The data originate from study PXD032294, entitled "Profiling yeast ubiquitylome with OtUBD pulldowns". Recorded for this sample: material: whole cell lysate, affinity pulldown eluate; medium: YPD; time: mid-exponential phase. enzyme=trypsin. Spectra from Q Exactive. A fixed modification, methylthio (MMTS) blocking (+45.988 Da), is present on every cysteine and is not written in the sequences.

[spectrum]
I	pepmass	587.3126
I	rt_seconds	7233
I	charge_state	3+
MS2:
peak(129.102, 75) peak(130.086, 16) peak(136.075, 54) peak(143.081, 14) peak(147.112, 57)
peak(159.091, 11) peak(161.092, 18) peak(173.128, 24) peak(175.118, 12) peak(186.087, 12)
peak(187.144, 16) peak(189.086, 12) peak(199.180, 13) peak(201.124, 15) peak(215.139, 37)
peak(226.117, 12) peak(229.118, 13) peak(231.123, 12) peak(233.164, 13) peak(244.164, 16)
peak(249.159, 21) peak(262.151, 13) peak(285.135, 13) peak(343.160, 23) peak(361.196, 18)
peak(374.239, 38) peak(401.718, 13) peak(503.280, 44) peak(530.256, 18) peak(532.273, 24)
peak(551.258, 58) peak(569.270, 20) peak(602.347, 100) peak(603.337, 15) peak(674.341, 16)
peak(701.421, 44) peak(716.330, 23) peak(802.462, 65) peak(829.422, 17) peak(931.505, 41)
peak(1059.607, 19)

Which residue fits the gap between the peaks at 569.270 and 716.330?
It works out to 147.060, which fits phenylalanine (F) (residue mass 147.068).

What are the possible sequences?
STDKHFLETVVENLK
Certainty: high
Not ruled out: none found

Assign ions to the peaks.
147.11  y1+
374.24  y3+
503.28  y4+
602.35  y5+
701.42  y6+
802.46  y7+
931.51  y8+
189.09  b2+
569.27  b5+
285.14  b5++
716.33  b6+
829.42  b7+
530.26  b9++
129.10  y1-H2O+
130.09  y1-NH3+
551.26  b5-H2O+
161.09  a2+
173.13  internal-TV-CO
201.12  internal-TV
229.12  internal-VE
343.16  internal-VEN

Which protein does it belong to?
Biotin--protein ligase (BPL1, P48445), residues 226 to 240.

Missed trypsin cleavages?
1, after K4.